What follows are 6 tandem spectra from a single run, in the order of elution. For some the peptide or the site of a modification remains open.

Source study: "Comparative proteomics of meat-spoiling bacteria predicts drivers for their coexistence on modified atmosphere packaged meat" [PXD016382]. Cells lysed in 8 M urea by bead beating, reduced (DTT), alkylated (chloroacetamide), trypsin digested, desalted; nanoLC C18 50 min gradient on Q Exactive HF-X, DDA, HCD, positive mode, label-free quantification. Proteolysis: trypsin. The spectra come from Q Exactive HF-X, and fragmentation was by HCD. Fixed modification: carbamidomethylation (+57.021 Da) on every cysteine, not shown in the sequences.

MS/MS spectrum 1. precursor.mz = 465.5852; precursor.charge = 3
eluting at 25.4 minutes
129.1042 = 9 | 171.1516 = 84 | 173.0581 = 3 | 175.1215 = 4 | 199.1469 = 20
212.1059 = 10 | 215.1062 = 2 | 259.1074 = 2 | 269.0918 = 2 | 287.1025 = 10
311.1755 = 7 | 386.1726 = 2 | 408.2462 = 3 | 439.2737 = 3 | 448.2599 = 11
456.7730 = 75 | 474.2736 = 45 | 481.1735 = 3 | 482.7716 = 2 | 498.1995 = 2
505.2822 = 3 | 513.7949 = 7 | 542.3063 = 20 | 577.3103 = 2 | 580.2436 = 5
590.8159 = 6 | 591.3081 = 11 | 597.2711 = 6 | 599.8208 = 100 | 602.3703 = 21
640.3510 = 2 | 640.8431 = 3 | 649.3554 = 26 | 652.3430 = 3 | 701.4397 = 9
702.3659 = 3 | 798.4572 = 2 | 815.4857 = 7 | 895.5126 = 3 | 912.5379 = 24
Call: TKVDDAITEM(ox)KK
P(correct): 60%
Close rivals: something else (40%)
Assigned peaks: 652.3430 is y5

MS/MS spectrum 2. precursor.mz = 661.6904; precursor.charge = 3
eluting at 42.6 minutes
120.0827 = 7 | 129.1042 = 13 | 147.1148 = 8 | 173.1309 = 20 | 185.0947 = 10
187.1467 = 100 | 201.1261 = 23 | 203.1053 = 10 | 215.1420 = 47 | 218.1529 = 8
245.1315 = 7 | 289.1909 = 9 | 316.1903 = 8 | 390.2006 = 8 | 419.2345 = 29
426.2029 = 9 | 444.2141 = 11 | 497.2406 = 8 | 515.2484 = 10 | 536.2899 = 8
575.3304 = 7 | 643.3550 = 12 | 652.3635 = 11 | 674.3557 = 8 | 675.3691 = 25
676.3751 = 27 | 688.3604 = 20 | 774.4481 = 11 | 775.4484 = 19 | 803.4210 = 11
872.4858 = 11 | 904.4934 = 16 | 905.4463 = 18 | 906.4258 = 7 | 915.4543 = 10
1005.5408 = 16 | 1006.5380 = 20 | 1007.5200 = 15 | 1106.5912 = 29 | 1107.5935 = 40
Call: KVEAADATEPVAIPEVSEK
P(correct): 60%
Close rivals: something else (40%)
Assigned peaks: 147.1148 is y1 | 688.3604 is y6 | 872.4858 is y8 | 915.4543 is b9

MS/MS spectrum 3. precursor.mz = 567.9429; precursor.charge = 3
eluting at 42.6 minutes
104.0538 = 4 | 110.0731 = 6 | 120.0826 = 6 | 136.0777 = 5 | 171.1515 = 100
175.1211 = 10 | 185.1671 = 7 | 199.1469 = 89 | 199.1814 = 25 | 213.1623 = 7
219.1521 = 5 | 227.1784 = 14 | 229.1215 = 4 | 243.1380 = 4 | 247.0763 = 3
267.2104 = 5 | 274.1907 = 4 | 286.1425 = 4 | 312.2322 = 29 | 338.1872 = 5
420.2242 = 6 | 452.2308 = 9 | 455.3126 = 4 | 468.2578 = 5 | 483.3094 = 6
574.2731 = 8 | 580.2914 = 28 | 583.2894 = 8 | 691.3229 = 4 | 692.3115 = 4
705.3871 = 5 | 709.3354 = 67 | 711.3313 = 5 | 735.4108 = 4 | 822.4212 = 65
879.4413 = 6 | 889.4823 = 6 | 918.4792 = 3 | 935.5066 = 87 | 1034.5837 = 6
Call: KDCGIPFATEYGTSR
P(correct): 90%
Modified residues: only the fixed ones
Formula: C73H112N20O25S
Protein's organism: Carnobacterium maltaromaticum
Assigned peaks: 120.0826 is imm F | 136.0777 is imm Y | 175.1211 is y1 | 420.2242 is y4 | 574.2731 is b5 | 583.2894 is y5

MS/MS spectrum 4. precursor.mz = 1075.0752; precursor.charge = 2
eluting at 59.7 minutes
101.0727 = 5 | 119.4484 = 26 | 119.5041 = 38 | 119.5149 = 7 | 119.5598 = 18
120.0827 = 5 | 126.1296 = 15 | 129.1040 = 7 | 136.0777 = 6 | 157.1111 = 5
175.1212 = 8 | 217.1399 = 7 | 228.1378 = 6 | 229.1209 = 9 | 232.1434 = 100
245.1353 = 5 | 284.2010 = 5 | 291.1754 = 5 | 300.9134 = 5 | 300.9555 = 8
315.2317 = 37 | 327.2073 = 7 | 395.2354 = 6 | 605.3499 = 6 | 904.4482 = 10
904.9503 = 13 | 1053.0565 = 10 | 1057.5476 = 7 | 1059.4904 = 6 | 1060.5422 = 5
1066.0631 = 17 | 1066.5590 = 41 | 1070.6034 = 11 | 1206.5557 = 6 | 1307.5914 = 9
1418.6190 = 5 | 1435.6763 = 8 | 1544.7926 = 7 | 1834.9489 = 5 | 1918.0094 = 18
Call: RSTIFPSFVGYTIAVYDGR
P(correct): 60%
Close rivals: something else (40%)
Assigned peaks: 120.0827 is imm F | 136.0777 is imm Y | 157.1111 is y1-H2O | 175.1212 is y1 | 232.1434 is y2 | 284.2010 is internal-IAV | 605.3499 is b5 | 1057.5476 is y9 | 1066.0631 is precursor-H2O++ | 1066.5590 is precursor-NH3++ | 1544.7926 is y14 | 1918.0094 is b17

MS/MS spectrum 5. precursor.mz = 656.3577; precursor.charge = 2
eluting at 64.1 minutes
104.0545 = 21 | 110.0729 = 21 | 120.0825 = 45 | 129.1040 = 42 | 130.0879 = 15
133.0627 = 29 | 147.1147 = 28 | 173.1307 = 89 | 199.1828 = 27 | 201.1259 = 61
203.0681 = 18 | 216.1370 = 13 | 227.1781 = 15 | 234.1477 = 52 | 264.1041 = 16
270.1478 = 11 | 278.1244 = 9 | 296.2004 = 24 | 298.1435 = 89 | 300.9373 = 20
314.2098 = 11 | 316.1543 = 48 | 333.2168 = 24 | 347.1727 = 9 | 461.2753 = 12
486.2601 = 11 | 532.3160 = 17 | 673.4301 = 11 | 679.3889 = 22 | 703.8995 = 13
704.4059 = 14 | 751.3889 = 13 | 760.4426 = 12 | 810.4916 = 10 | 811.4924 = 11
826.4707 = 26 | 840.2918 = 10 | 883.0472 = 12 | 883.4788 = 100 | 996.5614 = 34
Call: DSLLGFFAQVSK
P(correct): 99%
Modified residues: none
Formula: C61H94N14O18
Protein's organism: Carnobacterium maltaromaticum
Assigned peaks: 120.0825 is imm F | 129.1040 is y1-H2O | 130.0879 is y1-NH3 | 147.1147 is y1 | 173.1307 is internal-SL-CO | 199.1828 is internal-LL-CO | 201.1259 is internal-SL | 203.0681 is b2 | 216.1370 is y2-H2O | 227.1781 is internal-LL | 234.1477 is y2 | 296.2004 is internal-SLL-H2O | 298.1435 is b3-H2O | 314.2098 is internal-SLL | 316.1543 is b3 | 333.2168 is y3 | 347.1727 is internal-FAQ | 461.2753 is y4 | 486.2601 is b5 | 532.3160 is y5 | 679.3889 is y6 | 883.4788 is y8 | 996.5614 is y9

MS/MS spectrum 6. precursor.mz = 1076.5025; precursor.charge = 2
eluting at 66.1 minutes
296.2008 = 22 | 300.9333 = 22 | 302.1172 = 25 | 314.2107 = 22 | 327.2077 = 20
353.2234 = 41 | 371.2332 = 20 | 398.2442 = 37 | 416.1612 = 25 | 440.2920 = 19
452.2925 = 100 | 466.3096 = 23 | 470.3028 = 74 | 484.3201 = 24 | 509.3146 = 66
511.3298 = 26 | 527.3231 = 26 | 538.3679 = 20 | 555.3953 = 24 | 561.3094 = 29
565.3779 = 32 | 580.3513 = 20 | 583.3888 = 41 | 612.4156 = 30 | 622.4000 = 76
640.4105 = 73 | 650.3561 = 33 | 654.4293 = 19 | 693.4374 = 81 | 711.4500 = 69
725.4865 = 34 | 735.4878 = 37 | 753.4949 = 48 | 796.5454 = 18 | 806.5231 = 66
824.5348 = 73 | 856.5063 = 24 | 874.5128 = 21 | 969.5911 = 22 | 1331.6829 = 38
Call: DWNFEEPTEMIFDLTHK
P(correct): 60%
Close rivals: something else (40%)
Assigned peaks: 302.1172 is b2 | 416.1612 is b3 | 1331.6829 is y11